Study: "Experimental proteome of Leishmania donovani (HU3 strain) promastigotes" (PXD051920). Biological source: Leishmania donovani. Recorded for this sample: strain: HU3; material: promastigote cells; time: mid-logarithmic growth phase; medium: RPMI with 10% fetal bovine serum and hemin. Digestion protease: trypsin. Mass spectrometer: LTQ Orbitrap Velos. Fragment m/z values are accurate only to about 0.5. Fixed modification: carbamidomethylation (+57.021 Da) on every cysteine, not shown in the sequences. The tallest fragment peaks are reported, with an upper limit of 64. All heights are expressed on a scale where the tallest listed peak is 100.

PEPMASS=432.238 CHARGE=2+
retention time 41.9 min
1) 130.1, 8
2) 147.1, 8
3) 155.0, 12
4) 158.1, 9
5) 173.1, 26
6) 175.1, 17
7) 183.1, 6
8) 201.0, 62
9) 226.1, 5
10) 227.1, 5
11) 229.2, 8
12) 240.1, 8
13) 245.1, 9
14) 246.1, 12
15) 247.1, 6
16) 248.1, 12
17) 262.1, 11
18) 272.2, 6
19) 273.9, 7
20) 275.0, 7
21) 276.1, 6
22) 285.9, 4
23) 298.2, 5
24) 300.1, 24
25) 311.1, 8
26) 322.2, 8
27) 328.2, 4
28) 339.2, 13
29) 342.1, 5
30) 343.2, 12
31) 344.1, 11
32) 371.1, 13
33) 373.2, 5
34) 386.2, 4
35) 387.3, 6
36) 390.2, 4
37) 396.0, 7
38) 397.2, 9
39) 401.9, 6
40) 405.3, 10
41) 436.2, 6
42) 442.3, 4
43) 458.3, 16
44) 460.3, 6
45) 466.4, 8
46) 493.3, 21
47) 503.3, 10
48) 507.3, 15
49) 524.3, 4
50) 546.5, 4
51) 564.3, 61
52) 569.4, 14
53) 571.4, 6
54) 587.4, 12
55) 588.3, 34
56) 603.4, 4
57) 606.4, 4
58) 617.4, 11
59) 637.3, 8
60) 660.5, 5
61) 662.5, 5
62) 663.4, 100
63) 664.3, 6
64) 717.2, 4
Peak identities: 147.1 is y1, 493.3 is y4, 564.3 is y5, 663.4 is y6, 201.0 is b2, 300.1 is b3, 371.1 is b4, 442.3 is b5, 130.1 is y1-NH3, 183.1 is b2-H2O, 173.1 is a2, 272.2 is a3, 343.2 is a4, 664.3 is y6 iso1
Peptide matches: {"AEVAAFQK": "firm"}
PTMs: none; Elemental formula: C39H62N10O12; Intensity explained: 46%; Bonds covered: 5 of 7; Observed mass: 862.461 Da